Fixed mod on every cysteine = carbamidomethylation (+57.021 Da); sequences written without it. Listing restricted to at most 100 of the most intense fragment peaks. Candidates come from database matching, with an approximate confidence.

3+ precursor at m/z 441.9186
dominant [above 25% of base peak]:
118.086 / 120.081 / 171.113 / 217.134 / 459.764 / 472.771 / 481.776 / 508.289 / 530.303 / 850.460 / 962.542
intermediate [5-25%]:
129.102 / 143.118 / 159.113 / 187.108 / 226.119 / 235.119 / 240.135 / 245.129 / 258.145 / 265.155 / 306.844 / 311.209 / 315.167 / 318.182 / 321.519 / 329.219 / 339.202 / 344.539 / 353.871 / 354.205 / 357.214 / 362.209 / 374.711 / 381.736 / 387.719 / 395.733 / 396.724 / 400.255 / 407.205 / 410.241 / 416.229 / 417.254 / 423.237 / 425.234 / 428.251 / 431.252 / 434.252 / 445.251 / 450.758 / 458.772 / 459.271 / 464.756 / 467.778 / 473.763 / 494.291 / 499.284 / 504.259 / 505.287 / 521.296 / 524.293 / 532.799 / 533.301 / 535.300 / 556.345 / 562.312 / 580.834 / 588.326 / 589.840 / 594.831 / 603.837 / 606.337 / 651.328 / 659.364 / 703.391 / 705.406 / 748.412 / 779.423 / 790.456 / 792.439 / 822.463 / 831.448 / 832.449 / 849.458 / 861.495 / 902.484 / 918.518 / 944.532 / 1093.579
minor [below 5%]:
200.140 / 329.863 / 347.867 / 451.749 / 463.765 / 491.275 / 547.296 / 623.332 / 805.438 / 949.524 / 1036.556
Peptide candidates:
* LGSVAKPHATPFV (99%)
PTMs: none
Calculated mass: 1322.7347 Da
Mass error: -0.5 ppm
Matched intensity: 55%
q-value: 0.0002
Taxon: Ferrimicrobium acidiphilum
Residues whose order the peaks leave open: L1-G2, P7-H8
Peak annotations: 118.086 -> y1, 265.155 -> y2, 362.209 -> y3, 171.113 -> b2, 258.145 -> b3, 357.214 -> b4, 428.251 -> b5, 556.345 -> b6, 790.456 -> b8, 395.733 -> b8^2, 861.495 -> b9, 431.252 -> b9^2, 962.542 -> b10, 481.776 -> b10^2, 530.303 -> b11^2, 603.837 -> b12^2, 949.524 -> y9-H2O, 240.135 -> b3-H2O, 339.202 -> b4-H2O, 410.241 -> b5-H2O, 944.532 -> b10-H2O, 472.771 -> b10-H2O^2, 521.296 -> b11-H2O^2, 594.831 -> b12-H2O^2, 143.118 -> a2, 329.219 -> a4, 400.255 -> a5, 159.113 -> int. SV-CO, 187.108 -> int. SV, 200.140 -> int. AK, 217.134 -> int. PF-CO, 235.119 -> int. PH, 245.129 -> int. PF, 315.167 -> int. GSVA, 407.205 -> int. PHAT, 434.252 -> int. AKPH, 504.259 -> int. PHATP, 651.328 -> int. PHATPF, 120.081 -> immonium F

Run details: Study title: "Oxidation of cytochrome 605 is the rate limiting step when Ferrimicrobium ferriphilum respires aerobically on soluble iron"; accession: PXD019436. organism=Ferrimicrobium acidiphilum DSM 19497. The sample: run type: fraction series; strain: DSM 19497; material: cells; fraction: basic reverse phase fraction 10. Digested with trypsin. Tandem mass spectra were obtained on Orbitrap Fusion by means of HCD fragmentation.